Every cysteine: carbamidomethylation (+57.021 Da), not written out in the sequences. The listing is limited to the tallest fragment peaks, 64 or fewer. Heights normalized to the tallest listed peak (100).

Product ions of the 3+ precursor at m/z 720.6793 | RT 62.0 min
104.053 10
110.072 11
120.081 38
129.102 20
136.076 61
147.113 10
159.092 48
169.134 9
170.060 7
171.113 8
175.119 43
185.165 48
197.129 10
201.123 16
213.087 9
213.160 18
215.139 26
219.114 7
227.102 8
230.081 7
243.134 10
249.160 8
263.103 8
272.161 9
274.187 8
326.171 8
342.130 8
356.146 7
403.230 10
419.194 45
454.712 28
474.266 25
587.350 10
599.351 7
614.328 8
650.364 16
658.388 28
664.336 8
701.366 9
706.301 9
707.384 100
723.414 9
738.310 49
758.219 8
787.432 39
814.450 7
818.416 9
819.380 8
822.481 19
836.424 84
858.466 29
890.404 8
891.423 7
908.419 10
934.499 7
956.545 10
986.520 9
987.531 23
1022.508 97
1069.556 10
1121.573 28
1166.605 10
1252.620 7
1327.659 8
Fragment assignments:
ion	m/z
imm(M)	104.053
imm(Y)	136.076
imm(W)	159.092
int(PV-CO)	169.134
int(VA)	171.113
y1	175.119
int(PV)	197.129
y2	274.187
y5	650.364
y6	707.384
b7	738.310
y7-H2O	818.416
b8-H2O	819.380
y7	836.424
b9-H2O	890.404
b9	908.419
y8	1022.508
y9	1121.573
y10	1252.620
Suggested sequence: YM[+15.9949]SSGPVVAMVWEGYNVVR
Match probability: 99%
Other contenders: -
Formula: C97H146N24O28S2
Monoisotopic mass: 2159.0180 Da
Intensity explained: 48%
Bonds covered: 9 of 18
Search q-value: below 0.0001
Taxon: Homo sapiens
Measured neutral mass: 2159.016 Da
Stretches of unproven order: Y1-V7, V8-A9, Y15-V17

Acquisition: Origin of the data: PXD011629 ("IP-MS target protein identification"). Experimental condition: material: SDS-PAGE gel band of immunoprecipitate; treatment: immunoprecipitation with monoclonal antibody; extract: antibody pull-down, in-gel digest. Protease for the digest: trypsin. Precursors were fragmented using HCD.